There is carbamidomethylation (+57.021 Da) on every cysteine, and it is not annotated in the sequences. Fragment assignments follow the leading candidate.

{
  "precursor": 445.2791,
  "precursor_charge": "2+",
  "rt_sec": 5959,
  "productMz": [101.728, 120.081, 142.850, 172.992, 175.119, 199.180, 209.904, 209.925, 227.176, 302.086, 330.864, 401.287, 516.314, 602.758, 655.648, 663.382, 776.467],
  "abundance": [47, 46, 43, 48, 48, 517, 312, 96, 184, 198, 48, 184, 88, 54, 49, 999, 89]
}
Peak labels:
175.119 y_1 +R
401.287 y_3 +LL
516.314 y_4 +D
663.382 y_5 +F
776.467 y_6 +I
227.176 b_2 +II
199.180 a_2
120.081 imm F
Putative peptide: IIFDLLR, probability 90%; else ILFDIIR, probability 10%
Elemental formula: C43H72N10O10 | Calculated mass: 888.5433 Da | Cleavages seen: 5 of 6 | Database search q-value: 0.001 | Neutral mass: 888.544 Da | Stretches of unproven order: none

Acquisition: Sample origin: Arabidopsis thaliana. Sample details: strain: Columbia-0; genotype: wild type. Enzyme: trypsin. How were the spectra acquired? On Q Exactive HF, using HCD.